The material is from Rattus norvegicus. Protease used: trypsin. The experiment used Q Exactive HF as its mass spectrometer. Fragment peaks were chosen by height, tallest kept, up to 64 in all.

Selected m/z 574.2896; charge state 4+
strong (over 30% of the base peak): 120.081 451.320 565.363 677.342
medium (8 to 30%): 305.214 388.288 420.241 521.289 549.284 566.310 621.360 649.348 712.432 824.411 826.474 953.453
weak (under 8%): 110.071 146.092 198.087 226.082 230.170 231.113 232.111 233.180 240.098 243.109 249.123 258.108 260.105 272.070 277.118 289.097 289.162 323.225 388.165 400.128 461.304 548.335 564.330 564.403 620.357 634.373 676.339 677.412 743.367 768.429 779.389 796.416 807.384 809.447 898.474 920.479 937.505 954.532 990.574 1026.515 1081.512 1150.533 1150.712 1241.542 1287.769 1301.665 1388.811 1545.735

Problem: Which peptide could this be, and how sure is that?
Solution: (tmtpro)-DEQFEQC(cam)VQNFNK(tmtpro)
Confidence: very strong, 99%

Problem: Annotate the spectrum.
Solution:
ion	m/z
immonium F	120.081
b3+	677.342
y1+	451.320
y2+	565.363
b2+	549.284
b1+	420.241
b4+	824.411
b5+	953.453
a2+	521.289
whole tag	305.214
y3+	712.432
y4+	826.474
a3+	649.348
b6+	1081.512
int FE	277.118
b7+	1241.542
int EQ-H2O	240.098
int C(cam)V-CO	232.111
y2-NH3+	548.335
y5-NH3+	937.505
a4+	796.416
int QC(cam)V	388.165
int EQ	258.108
y5+	954.532
y4-NH3+	809.447
b4-NH3+	807.384
int C(cam)V	260.105
int QC(cam)	289.097
int QN	243.109
int FE-CO	249.123

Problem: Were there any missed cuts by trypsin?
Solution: Missed cleavages: none.